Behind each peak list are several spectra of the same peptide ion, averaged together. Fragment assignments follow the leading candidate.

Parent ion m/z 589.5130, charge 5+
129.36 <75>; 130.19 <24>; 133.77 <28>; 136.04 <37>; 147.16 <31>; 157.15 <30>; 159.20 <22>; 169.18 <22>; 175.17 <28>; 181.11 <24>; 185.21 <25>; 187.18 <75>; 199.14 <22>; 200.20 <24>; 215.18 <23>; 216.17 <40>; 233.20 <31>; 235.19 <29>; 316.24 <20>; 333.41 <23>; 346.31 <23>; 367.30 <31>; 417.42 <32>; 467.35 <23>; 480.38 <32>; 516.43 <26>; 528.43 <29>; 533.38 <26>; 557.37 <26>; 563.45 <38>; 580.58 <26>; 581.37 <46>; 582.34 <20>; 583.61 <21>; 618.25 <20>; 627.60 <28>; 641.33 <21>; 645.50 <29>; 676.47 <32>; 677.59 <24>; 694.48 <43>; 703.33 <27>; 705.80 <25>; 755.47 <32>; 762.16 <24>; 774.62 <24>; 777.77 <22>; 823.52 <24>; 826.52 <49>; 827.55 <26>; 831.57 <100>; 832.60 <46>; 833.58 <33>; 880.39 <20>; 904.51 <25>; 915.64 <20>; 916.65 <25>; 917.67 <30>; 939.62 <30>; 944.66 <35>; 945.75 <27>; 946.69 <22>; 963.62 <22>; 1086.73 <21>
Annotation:
y1: 147.16
y3: 346.31
y4: 417.42
y5: 516.43
y6: 645.50
y8: 831.57
y9: 944.66
b4: 367.30
b5: 480.38
b6: 581.37
b7: 694.48
b8: 823.52
b7-H2O: 676.47
y7 or y15++: 774.62
b6 isotope: 582.34
y8 isotope: 832.60
Ranked matches:
#1 AASHITLEC(cam)ALQTHPNAALIGEEVAAKK (99%)
Mods: carbamidomethylation on C9
Chemical formula: C127H211N37O41S
Calculated mass: 2942.5284 Da
Explained intensity: 30%
Residues whose order the peaks leave open: A1-H4, C9-L19, G21-E22, A26-K27

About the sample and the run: The biological material was derived from Zea mays. Fragmented using HCD. Fragment tolerance: 0.5 m/z.